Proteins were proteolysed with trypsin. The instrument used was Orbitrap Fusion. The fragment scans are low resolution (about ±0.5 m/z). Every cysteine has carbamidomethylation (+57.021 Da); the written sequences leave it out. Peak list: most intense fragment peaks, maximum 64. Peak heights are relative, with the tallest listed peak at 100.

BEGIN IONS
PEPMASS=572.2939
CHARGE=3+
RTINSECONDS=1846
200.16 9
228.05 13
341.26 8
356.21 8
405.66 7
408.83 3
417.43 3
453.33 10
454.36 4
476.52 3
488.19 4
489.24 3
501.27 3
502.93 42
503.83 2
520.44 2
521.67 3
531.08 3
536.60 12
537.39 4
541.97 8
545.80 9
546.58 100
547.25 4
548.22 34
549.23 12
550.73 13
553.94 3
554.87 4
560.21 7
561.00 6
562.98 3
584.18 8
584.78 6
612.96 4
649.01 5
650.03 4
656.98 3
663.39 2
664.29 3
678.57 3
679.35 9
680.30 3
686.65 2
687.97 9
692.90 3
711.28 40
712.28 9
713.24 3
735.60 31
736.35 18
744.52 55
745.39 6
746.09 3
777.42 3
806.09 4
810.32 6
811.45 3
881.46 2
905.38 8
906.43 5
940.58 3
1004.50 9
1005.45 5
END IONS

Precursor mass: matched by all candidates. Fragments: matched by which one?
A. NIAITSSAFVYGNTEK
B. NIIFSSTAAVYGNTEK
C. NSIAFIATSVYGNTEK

The answer is NIIFSSTAAVYGNTEK, option B.

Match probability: 99%
Identified fragments: 548.22 = y5, 711.28 = y6, 356.21 = y6^2, 810.32 = y7, 881.46 = y8, 687.97 = y13^2, 744.52 = y14^2, 228.05 = b2, 341.26 = b3, 488.19 = b4, 905.38 = b9, 453.33 = b9^2, 1004.50 = b10, 502.93 = b10^2, 584.18 = b11^2, 200.16 = a2, 549.23 = y5+i, 712.28 = y6+i, 811.45 = y7+i, 906.43 = b9+i, 1005.45 = b10+i